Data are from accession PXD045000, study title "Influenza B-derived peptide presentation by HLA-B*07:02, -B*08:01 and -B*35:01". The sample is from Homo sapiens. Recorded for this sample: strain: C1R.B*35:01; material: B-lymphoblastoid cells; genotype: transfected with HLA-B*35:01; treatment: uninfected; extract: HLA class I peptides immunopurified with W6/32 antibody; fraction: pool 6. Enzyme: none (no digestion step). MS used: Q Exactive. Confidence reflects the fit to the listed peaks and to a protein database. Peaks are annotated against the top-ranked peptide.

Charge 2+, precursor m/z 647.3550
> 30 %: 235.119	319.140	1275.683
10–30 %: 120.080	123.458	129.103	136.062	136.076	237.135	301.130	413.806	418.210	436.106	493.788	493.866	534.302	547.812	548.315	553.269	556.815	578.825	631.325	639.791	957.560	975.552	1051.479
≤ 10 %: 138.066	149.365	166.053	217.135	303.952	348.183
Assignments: 319.140 (y2 +HY), 418.210 (y3 +V), 578.825 (y10²⁺), 235.119 (b2 +HP), 556.815 (b10²⁺), 301.130 (y2-H2O), 957.560 (b9-H2O), 547.812 (b10-H2O²⁺), 237.135 (VH internal), 136.076 (immonium Y)
Proposed peptide: HPSEKALIVHY - 99%
Mods: none
Precursor error: +6.0 ppm
Bond coverage: 5 of 10
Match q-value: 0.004
Protein match: Kinesin-associated protein 3 (KIFAP3, Q92845)